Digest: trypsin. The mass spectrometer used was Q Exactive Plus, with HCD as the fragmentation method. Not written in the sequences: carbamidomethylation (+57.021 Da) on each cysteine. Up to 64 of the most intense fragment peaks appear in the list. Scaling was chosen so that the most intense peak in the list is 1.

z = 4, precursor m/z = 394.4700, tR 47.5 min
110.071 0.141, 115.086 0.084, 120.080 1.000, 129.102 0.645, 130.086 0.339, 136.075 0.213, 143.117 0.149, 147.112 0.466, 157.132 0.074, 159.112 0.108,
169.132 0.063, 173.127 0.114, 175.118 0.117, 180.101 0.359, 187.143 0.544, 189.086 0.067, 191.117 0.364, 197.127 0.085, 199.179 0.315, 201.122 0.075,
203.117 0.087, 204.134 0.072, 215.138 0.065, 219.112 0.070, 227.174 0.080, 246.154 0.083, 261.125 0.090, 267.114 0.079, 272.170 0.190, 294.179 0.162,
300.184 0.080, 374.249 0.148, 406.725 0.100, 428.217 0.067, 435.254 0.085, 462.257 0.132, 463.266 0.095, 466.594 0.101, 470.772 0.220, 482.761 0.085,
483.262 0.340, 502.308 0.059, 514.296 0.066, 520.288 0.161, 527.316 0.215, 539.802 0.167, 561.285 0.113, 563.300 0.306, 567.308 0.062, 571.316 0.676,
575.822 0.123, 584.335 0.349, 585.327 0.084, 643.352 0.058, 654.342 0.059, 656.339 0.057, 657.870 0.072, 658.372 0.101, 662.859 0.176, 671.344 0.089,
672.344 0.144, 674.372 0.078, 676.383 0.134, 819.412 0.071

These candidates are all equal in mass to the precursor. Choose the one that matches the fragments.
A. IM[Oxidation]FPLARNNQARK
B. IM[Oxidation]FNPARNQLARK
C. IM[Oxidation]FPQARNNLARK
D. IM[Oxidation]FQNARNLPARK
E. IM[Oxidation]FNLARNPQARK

Choose E, IM[Oxidation]FNLARNPQARK.

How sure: 0.99
Marked peaks:
120.080,Imm-F
129.102,y1-H2O
130.086,y1-NH3
147.112,y1
197.127,b2-CH4SO
261.125,b2
300.184,y5++
374.249,y3
435.254,y7++
462.257,y8-NH3++
470.772,y8++
502.308,y4
527.316,y9++
571.316,b5-CH4SO
575.822,y10-NH3++
584.335,y10++
657.870,y11++
658.372,y11++ isotope